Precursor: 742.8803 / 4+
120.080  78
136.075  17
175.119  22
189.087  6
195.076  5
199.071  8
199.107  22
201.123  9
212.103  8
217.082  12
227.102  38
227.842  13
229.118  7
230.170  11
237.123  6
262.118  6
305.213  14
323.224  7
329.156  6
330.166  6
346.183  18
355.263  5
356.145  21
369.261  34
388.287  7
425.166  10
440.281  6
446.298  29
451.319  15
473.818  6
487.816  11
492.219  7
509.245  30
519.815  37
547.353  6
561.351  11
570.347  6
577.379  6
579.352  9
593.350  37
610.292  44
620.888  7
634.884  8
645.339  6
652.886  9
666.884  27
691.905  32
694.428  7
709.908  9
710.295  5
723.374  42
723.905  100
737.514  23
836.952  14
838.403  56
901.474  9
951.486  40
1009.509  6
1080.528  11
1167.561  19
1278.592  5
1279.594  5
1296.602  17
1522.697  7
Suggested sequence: [+304.2071]-K[+304.2071]PGM[+15.9949]FFNPEESELDLTYGNR, probability 99%
Modified residues: a TMTpro tag on the N-terminus, a TMTpro tag on K1 and oxidation on M4; Monoisotopic mass: 2967.4934 Da; Share of listed intensity explained: 80%; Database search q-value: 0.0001; Measured neutral mass: 2967.492 Da
Peak annotations: [(120.08, "imm(F)"), (136.08, "imm(Y)"), (175.12, "y1"), (189.09, "int. ES-CO"), (199.07, "int. ES-H2O"), (199.11, "int. PE-CO"), (201.12, "int. LD-CO"), (212.10, "int. NP"), (217.08, "int. ES"), (227.10, "int. PE"), (229.12, "int. LD"), (262.12, "int. FN"), (305.21, "intact tag"), (329.16, "y3-NH3"), (330.17, "int. SEL"), (346.18, "y3"), (356.15, "int. PEE"), (369.26, "b1++"), (446.30, "b3++"), (492.22, "y4-NH3"), (509.25, "y4"), (519.82, "b4++"), (593.35, "b5++"), (610.29, "y5"), (666.88, "b6++"), (710.30, "int. PGM[+15.9949]FFN"), (723.37, "y6"), (723.91, "b7++"), (737.51, "b1"), (836.95, "b9++"), (838.40, "y7"), (901.47, "b10++"), (951.49, "y8"), (1009.51, "b12++"), (1080.53, "y9"), (1167.56, "y10"), (1278.59, "y11-H2O"), (1279.59, "y11-H2O M+1"), (1296.60, "y11"), (1522.70, "y13")]

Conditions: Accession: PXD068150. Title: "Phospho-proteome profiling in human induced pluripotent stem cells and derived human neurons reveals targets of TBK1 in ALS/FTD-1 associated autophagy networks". Organism of origin: Homo sapiens. Experimental condition: method: TMTpro 18-plex, Orbitrap HCD MS2. The protease here was trypsin. Fragmentation used: HCD.